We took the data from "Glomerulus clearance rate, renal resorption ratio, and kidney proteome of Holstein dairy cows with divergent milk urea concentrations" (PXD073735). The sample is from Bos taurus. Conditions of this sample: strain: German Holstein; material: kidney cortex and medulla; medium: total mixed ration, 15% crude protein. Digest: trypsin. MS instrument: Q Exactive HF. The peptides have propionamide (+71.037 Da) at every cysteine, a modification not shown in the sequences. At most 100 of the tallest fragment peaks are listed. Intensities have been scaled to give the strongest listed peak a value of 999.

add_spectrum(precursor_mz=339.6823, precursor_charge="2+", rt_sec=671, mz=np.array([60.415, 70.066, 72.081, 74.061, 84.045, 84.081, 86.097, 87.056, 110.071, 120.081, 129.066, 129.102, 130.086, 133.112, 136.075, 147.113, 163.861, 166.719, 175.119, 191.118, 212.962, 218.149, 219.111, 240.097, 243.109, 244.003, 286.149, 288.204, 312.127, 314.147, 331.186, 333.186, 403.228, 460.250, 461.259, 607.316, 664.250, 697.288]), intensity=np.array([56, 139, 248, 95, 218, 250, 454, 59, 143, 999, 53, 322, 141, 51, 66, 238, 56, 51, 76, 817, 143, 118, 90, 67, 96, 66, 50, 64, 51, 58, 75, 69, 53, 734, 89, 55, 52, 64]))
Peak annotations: [(120.081, "imm(F)"), (191.118, "a2"), (460.250, "y5"), (129.102, "y1-H2O"), (84.081, "imm(K-NH3)"), (147.113, "y1"), (130.086, "y1-NH3"), (218.149, "y2"), (243.109, "internal-GAN"), (219.111, "b2"), (87.056, "imm(N)"), (314.147, "internal-GANA"), (607.316, "y6"), (403.228, "y4"), (129.066, "internal-GA")]
Proposed peptide: AFGANAK
Confidence: firm
Other possibilities: none found
Modifications: none
Formula: C30H47N9O9
Monoisotopic mass: 677.3497 Da
Share of listed intensity explained: 63%
Bonds covered: 5 of 6
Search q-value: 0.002
Organism: Bos taurus
Observed mass: 677.350 Da
Stretches of unproven order: A4-N5